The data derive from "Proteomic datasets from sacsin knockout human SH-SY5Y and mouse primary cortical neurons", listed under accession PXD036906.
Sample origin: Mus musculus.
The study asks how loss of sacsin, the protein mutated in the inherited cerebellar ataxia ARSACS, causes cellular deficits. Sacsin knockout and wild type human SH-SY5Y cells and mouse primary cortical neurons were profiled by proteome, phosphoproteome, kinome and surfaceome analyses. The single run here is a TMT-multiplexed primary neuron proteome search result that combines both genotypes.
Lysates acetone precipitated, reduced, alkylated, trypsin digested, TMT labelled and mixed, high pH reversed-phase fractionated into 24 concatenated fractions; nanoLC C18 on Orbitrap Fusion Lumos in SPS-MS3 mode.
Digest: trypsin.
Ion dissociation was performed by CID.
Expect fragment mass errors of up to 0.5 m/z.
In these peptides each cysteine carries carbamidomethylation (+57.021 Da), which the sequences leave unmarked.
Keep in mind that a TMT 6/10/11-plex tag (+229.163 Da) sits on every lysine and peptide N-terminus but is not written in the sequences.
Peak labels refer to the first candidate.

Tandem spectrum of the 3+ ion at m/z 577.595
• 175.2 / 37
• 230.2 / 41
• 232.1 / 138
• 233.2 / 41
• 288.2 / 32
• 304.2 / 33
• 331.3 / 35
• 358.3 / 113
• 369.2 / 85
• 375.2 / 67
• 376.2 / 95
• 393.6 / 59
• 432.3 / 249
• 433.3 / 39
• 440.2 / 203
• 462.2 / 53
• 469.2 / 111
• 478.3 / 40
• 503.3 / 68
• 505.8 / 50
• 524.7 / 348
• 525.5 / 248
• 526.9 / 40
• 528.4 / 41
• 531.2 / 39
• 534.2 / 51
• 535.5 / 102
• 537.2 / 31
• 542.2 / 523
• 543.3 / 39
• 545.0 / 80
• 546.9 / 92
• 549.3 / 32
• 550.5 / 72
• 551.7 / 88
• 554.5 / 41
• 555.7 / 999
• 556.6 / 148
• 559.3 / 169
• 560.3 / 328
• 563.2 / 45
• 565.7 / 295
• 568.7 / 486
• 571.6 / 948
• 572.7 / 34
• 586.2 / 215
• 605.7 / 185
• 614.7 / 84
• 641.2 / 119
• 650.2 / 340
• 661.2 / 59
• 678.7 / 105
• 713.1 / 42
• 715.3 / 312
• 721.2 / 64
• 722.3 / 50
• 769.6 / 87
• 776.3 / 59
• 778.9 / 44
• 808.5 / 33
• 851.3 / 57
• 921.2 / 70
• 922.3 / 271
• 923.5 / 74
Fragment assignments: 175.2 = y1 | 288.2 = y2 | 375.2 = y3 | 503.3 = y5 | 560.3 = y6 | 331.3 = y7(2+) | 776.3 = y8 | 462.2 = y9(2+) | 505.8 = y10(2+) | 563.2 = y11(2+) | 721.2 = b5 | 808.5 = b6 | 478.3 = b7(2+) | 535.5 = b8(2+) | 586.2 = b9(2+) | 614.7 = b10(2+) | 678.7 = b12(2+) | 778.9 = b14(2+) | 358.3 = y3-NH3 | 469.2 = b7-H2O(2+) | 605.7 = b10-H2O(2+) | 432.3 = y4 or b2 | 650.2 = b11(2+) or y13(2+) | 571.6 = p-H2O(3+)
Peptide matches:
1) SDSSDSM[Oxidation]DTGAGSIR 99%
Calculated monoisotopic mass: 1729.7628 Da | Bonds covered: 10 of 14 | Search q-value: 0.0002 | Peptide ends: one end was not made by the enzyme | Residues the ladder does not order: S1-S4, A11-G12